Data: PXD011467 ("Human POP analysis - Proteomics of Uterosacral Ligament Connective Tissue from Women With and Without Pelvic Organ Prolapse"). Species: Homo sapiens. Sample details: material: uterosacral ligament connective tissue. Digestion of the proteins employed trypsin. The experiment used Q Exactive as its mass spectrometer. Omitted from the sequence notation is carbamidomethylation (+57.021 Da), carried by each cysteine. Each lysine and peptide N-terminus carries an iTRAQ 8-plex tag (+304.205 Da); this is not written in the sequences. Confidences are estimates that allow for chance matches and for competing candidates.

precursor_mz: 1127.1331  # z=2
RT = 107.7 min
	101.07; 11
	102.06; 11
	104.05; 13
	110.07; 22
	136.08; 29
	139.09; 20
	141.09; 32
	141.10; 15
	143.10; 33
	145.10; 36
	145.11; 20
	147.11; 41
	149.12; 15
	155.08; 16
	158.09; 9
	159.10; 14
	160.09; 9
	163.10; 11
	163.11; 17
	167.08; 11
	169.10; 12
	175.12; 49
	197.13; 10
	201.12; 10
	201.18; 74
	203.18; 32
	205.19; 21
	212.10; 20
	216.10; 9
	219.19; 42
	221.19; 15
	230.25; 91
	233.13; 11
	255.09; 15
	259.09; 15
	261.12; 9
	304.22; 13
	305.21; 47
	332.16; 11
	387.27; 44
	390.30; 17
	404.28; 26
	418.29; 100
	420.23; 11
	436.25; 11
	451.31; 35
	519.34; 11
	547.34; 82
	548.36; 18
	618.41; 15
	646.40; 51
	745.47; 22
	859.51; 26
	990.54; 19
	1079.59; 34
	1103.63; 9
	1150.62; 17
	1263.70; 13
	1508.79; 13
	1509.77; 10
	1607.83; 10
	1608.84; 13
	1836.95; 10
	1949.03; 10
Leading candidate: IEVVNMLAPYAVFDIVR [high, 99%]
Modifications: only the fixed ones; Monoisotopic mass: 2252.2546 Da; Explained intensity: 44%; Backbone bonds with an ion: 10 of 16; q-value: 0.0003; Protein match: Erlin-1 (ERLIN1, O75477); Neutral mass: 2252.252 Da
Peak identities:
- 175.12: y1 +R
- 387.27: y3 +IV
- 1079.59: y9
- 1150.62: y10 +A
- 1263.70: y11 +L
- 1508.79: y13 +NM
- 1607.83: y14 +V
- 418.29: b1 +I
- 547.34: b2 +E
- 646.40: b3 +V
- 745.47: b4 +V
- 859.51: b5 +N
- 990.54: b6 +M
- 1103.63: b7 +L
- 158.09: y1-NH3
- 390.30: a1
- 519.34: a2
- 618.41: a3
- 332.16: internal-APY
- 102.06: immonium E
- 104.05: immonium M
- 136.08: immonium Y
- 305.21: tag ion
- 1608.84: y14 M+1